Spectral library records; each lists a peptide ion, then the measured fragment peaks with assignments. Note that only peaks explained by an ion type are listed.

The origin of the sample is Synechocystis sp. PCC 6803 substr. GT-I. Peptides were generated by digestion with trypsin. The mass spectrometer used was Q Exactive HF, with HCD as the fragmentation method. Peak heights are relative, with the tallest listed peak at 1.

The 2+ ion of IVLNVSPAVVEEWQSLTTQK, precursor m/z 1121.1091
185.165: 0.19 = a(2),
213.160: 0.38 = b(2),
214.119: 0.09 = int. NV,
228.134: 0.23 = int. LN,
326.244: 0.10 = b(3),
327.203: 0.37 = int. VLN,
355.198: 0.09 = int. VSPA,
376.219: 0.08 = y(3),
414.235: 0.10 = int. LNVS,
426.271: 0.26 = int. VLNV,
440.287: 0.30 = b(4),
477.267: 0.12 = y(4),
511.361: 0.08 = a(5),
522.328: 0.08 = b(5)-NH3,
539.355: 0.23 = b(5),
608.376: 0.06 = b(6)-H2O,
609.359: 0.10 = b(6)-NH3,
626.386: 0.10 = b(6),
677.383: 0.19 = y(6),
805.443: 0.10 = y(7),
808.422: 0.08 = y(14) 2+,
991.522: 0.16 = y(8),
1249.606: 0.29 = y(10),
1348.676: 0.37 = y(11),
1447.745: 0.12 = y(12),
1518.778: 0.08 = y(13),
1598.811: 0.07 = y(14)-NH3,
1615.834: 1.00 = y(14),
1702.866: 0.75 = y(15),
1801.939: 0.11 = y(16)
How sure: 0.99

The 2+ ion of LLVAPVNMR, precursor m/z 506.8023
72.082: 0.21 = V immonium,
86.097: 0.98 = L/I immonium,
143.118: 0.09 = int. VA-CO,
169.133: 0.03 = int. PV-CO,
171.113: 0.08 = int. VA,
175.119: 0.09 = y(1),
185.165: 0.05 = int. LV-CO,
197.129: 0.03 = int. PV,
199.181: 1.00 = a(2),
213.160: 0.07 = int. LV,
227.176: 0.93 = b(2),
284.197: 0.06 = int. LVA,
308.665: 0.44 = y(5) 2+,
326.244: 0.19 = b(3),
344.184: 0.06 = y(6) 2+,
393.717: 0.10 = y(7) 2+,
403.177: 0.03 = y(3)-NH3,
420.202: 0.05 = y(3),
519.270: 0.04 = y(4),
599.298: 0.06 = y(5)-NH3,
616.324: 0.85 = y(5),
687.361: 0.62 = y(6),
786.429: 0.81 = y(7),
899.512: 0.04 = y(8)
How sure: 0.99

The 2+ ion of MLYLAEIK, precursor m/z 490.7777
86.097: 0.58 = L/I immonium,
104.053: 0.53 = M immonium,
129.102: 0.07 = y(1)-H2O,
136.076: 0.19 = Y immonium,
147.113: 0.13 = y(1),
173.092: 0.07 = int. AE-CO,
201.087: 0.08 = int. AE,
217.137: 1.00 = a(2),
245.132: 0.21 = b(2),
249.160: 0.09 = int. LY-CO,
260.197: 0.17 = y(2),
277.155: 0.08 = int. LY,
314.171: 0.11 = int. LAE,
348.192: 0.05 = int. YLA,
371.230: 0.04 = y(3)-H2O,
408.194: 0.04 = b(3),
460.277: 0.17 = y(4),
477.235: 0.15 = int. YLAE,
573.361: 0.13 = y(5),
736.424: 0.40 = y(6),
849.508: 0.08 = y(7)
How sure: 0.99

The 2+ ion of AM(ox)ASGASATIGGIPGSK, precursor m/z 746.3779
129.103: 0.05 = y(1)-H2O,
147.112: 0.05 = y(1),
155.082: 0.04 = b(2)-CH4SO,
216.099: 0.04 = int. ASG,
219.080: 0.43 = b(2),
230.114: 0.04 = int. ASA,
290.117: 0.16 = b(3),
370.210: 0.04 = y(4)-H2O,
377.148: 0.08 = b(4),
388.219: 1.00 = y(4),
434.170: 0.03 = b(5),
441.209: 0.07 = b(6)-CH4SO,
615.345: 0.21 = y(7),
829.478: 0.06 = y(9),
900.511: 0.07 = y(10),
987.549: 0.23 = y(11),
1115.607: 0.21 = y(13),
1202.640: 0.07 = y(14),
1273.671: 0.20 = y(15)
How sure: 0.99

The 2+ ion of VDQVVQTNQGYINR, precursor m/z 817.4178
175.119: 0.06 = y(1),
186.087: 0.06 = int. QG,
215.103: 0.14 = b(2),
228.135: 0.05 = int. QV,
244.093: 0.16 = int. DQ,
289.162: 0.12 = y(2),
327.204: 0.04 = int. QVV,
343.161: 1.00 = b(3),
402.246: 0.20 = y(3),
414.235: 0.15 = a(4),
442.230: 0.43 = b(4),
541.299: 0.12 = b(5),
622.332: 0.15 = y(5),
701.362: 0.05 = y(12)-H2O 2+,
750.388: 0.14 = y(6),
847.407: 0.04 = y(7)-NH3,
864.437: 0.27 = y(7),
965.480: 0.50 = y(8),
1075.527: 0.05 = y(9)-H2O,
1076.513: 0.18 = y(9)-NH3,
1093.538: 0.91 = y(9),
1174.596: 0.04 = y(10)-H2O,
1175.586: 0.04 = y(10)-NH3,
1192.607: 0.91 = y(10),
1291.677: 0.22 = y(11)
How sure: 0.99